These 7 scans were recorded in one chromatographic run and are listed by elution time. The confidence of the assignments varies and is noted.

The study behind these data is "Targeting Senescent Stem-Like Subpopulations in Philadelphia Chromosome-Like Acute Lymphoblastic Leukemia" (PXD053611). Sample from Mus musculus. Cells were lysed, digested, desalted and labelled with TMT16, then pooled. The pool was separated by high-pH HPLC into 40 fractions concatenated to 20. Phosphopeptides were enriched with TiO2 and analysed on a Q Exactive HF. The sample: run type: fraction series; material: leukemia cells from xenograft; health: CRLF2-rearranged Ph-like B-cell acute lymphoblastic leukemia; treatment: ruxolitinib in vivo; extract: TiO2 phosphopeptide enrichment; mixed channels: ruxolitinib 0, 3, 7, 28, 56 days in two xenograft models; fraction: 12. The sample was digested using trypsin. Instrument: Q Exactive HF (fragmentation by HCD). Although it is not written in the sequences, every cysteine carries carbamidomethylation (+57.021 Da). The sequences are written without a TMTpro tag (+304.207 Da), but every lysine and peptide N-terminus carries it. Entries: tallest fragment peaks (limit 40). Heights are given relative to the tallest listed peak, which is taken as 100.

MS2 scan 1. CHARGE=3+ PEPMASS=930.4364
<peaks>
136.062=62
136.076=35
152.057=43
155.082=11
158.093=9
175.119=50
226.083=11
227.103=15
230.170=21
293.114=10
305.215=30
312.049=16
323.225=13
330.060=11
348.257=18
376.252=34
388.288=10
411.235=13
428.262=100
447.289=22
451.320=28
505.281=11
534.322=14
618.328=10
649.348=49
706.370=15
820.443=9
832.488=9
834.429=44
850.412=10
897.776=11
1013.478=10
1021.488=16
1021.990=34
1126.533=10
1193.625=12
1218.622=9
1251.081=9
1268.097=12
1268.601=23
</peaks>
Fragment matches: y1 +R (175.119), y4 +PGV (428.262), b1 +A (376.252), b2 +A (447.289), b3 +S (534.322), b4 +D (649.348), b5 +G (706.370), b6 +Q (834.429), b8 +YE (1126.533), y1-NH3 (158.093), y4-NH3 (411.235), y10-H3PO4(2+) (505.281), y12-H3PO4(2+) (618.328), y19-H3PO4(2+) (1021.488), a1 (348.257), PG internal (155.082), PE internal (227.103), YE internal (293.114), immonium Y (136.076), intact tag (305.215), y19-H3PO4(2+) iso1 (1021.990)
Rank 1: AASDGQYENQSPEATSPRS(ph)PGVR at M+1
Match confidence: 65%
Other candidates: AASDGQYENQSPEATS(ph)PRSPGVR at M+1 (confidence 25%); AASDGQYENQSPEAT(ph)SPRSPGVR at M+1 (confidence 5%)
The peaks do not settle the modification site.

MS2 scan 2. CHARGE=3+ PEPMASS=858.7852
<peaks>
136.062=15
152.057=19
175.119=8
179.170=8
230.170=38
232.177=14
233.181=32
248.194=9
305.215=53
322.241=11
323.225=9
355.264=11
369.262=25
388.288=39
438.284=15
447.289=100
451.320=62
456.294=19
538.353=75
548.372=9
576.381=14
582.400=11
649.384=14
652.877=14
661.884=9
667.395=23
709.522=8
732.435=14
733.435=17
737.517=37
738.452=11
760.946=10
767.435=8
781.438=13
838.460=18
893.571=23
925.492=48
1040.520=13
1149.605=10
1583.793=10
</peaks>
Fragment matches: y1 +K (451.320), y2 +S (538.353), y3 +E (667.395), y4 +N (781.438), y5 +G (838.460), y6 +S (925.492), y7 +D (1040.520), b1 +K (737.517), b1(2+) (369.262), y3-H2O (649.384), b3-H3PO4 (893.571), b3-H3PO4(2+) (447.289), b8-H3PO4(2+) (661.884), a1 (709.522), intact tag (305.215)
Rank 1: KSS(ph)PSTGSLDSGNESK at M+1
Match confidence: 85%
Elemental formula: C86[13C]21H181N22[15N]6O41P
Bonds covered: 8 of 15

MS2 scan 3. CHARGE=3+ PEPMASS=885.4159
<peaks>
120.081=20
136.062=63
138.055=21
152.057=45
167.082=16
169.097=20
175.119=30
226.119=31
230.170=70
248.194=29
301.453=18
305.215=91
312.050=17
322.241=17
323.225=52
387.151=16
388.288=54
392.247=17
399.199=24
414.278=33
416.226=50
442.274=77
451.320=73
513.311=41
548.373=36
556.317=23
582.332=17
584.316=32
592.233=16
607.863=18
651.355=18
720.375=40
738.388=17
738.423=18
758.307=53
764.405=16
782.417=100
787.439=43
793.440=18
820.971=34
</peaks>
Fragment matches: y1 +R (175.119), y4 +PGS (416.226), y6 +PA (584.316), y8 +PT (782.417), y9(2+) +K (607.863), y13(2+) (820.971), b1 +H (442.274), b2 +A (513.311), y4-NH3 (399.199), y8-H2O (764.405), b3-H3PO4 (582.332), a1 (414.278), APG internal (226.119), intact tag (305.215)
Rank 1: HAS(ph)S(ph)S(ph)PESLKPTPAPGSR
Match confidence: 80%
Other candidates: HASS(ph)S(ph)PES(ph)LKPTPAPGSR (confidence 5%)
The peaks do not settle the modification site.

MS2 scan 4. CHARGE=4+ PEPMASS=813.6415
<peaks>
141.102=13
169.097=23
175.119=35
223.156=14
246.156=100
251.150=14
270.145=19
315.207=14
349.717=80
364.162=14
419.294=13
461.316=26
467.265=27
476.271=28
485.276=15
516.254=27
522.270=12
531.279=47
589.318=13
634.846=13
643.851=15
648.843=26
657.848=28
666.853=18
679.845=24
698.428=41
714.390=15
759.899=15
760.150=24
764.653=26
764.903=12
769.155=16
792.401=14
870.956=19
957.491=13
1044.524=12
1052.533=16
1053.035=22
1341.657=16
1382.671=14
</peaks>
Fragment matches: y1 +R (175.119), y2 +A (246.156), y4 +FE (522.270), y9(2+) (531.279), y12(2+) +PAE (679.845), y16(2+) (870.956), y19(2+) +PEH (1052.533), b1 +R (461.316), b3(2+) +PA (315.207), y8-NH3 (957.491), y9-NH3 (1044.524), y12-NH3 (1341.657), b4-H3PO4 (698.428), b4-H3PO4(2+) (349.717), PA-CO internal (141.102), PA internal (169.097), HL-CO internal (223.156), HL internal (251.150), PAT internal (270.145), PEH internal (364.162), y19(2+) iso1 (1053.035)
Rank 1: RPAS(ph)PSS(ph)PEHLPATPAESPAQRFEAR at M+1
Match confidence: 60%
Other candidates: RPAS(ph)PSSPEHLPAT(ph)PAESPAQRFEAR at M+1 (confidence 25%); RPAS(ph)PS(ph)SPEHLPATPAESPAQRFEAR at M+1 (confidence 5%)
The peaks do not settle the modification site.

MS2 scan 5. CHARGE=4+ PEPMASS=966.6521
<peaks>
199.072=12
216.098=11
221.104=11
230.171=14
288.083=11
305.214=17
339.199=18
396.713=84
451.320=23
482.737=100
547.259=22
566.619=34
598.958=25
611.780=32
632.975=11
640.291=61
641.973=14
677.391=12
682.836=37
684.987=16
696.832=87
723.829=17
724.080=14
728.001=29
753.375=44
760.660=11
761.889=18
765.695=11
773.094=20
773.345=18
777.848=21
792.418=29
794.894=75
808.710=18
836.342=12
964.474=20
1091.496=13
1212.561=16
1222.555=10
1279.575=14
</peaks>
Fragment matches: y1 +K (451.320), intact tag (305.214)
Rank 1: DS(ph)SCENTCGNGFYNRQGTCVACDQSCK
Match confidence: 30%

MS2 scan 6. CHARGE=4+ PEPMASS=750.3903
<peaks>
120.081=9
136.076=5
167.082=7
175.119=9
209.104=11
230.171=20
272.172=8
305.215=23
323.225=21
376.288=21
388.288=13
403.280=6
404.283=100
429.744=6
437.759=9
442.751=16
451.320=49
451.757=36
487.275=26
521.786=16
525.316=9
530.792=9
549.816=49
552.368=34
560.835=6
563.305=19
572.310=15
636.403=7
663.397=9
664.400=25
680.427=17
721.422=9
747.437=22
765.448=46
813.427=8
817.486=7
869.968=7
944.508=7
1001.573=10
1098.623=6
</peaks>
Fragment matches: y1 +K (451.320), y2 +T (552.368), y3 +Q (680.427), y4 +H (817.486), y6 +PS (1001.573), y7 +P (1098.623), y7(2+) (549.816), b1 +V (404.283), b3 +PY (664.400), b4 +T (765.448), b5(2+) +H (451.757), b6(2+) +A (487.275), b7(2+) +S (530.792), y3-NH3 (663.397), y12-H3PO4(2+) (813.427), y13-H3PO4(2+) (869.968), b4-H2O (747.437), b5-H2O(2+) (442.751), b7-H2O(2+) (521.786), b8-H2O(2+) (572.310), a1 (376.288), a3 (636.403), HA internal (209.104), immonium Y (136.076), intact tag (305.215)
Rank 1: VPYTHASTLSEELS(ph)PPSHQTK at M+1
Match confidence: 65%
Other candidates: VPYTHASTLS(ph)EELSPPSHQTK at M+1 (confidence 15%); VPYTHAS(ph)TLSEELSPPSHQTK at M+1 (confidence 15%); VPYTHAST(ph)LSEELSPPSHQTK at M+1 (confidence 5%)
The peaks do not settle the modification site.

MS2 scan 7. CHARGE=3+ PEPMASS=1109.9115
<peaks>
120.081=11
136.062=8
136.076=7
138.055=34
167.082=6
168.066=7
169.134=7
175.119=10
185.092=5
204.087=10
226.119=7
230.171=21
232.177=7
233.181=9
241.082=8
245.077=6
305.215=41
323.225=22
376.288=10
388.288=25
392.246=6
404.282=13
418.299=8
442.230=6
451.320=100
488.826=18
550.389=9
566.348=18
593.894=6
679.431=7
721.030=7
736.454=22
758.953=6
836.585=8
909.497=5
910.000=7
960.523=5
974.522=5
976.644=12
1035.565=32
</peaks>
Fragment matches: y1 +K (451.320), y2 +D (566.348), y3 +L (679.431), y4 +G (736.454), y7 +PSD (1035.565), b1 +V (404.282), b2 +K (836.585), b4-H3PO4 (976.644), b4-H3PO4(2+) (488.826), b6-H3PO4(2+) (593.894), b9-H3PO4(2+) (758.953), b12-H3PO4(2+) (909.497), a1 (376.288), PS-H2O internal (167.082), PS internal (185.092), ED internal (245.077), immonium F (120.081), intact tag (305.215), b12-H3PO4(2+) iso1 (910.000)
Rank 1: VKAS(ph)PITNDGEDEFVPSDGLDK at M+2
Match confidence: 99%
Elemental formula: C124[13C]21H233N28[15N]6O51P
Bonds covered: 7 of 21
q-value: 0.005